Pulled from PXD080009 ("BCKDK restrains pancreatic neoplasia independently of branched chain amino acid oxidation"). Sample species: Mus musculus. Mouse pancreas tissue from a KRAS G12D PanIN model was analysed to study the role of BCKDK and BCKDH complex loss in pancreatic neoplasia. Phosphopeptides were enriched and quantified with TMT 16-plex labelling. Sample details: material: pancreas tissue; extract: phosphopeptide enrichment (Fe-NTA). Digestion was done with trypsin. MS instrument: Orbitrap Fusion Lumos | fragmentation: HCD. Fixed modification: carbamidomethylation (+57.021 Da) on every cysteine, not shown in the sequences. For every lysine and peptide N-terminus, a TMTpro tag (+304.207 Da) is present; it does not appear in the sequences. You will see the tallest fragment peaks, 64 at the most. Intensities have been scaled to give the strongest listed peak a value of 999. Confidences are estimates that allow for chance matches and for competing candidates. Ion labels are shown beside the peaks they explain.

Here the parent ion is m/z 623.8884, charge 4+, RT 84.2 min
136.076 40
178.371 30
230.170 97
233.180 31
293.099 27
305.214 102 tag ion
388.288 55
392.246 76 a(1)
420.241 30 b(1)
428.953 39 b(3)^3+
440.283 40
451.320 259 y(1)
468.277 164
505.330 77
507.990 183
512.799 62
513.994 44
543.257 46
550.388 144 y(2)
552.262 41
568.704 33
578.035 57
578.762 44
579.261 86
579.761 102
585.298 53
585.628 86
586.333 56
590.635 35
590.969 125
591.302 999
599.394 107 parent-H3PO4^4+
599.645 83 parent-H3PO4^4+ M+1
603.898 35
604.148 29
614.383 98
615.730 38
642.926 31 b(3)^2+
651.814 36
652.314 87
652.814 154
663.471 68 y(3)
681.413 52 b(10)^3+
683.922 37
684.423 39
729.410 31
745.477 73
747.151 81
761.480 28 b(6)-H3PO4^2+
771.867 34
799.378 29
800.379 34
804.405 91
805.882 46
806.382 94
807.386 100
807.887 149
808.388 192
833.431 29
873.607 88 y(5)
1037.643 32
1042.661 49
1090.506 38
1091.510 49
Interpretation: DKKPAS[Phospho]PLIVK
Confidence in the match: firm
Runners-up: none found
Modified residues: phosphorylation on S6
Formula: C87[13C]28H199N18[15N]8O30P
Precursor mass error: -1.6 ppm
Matched intensity: 20%
Backbone bonds with an ion: 6 of 10
Organism: Mus musculus
Order not shown by the fragments: P4-S6, P7-L8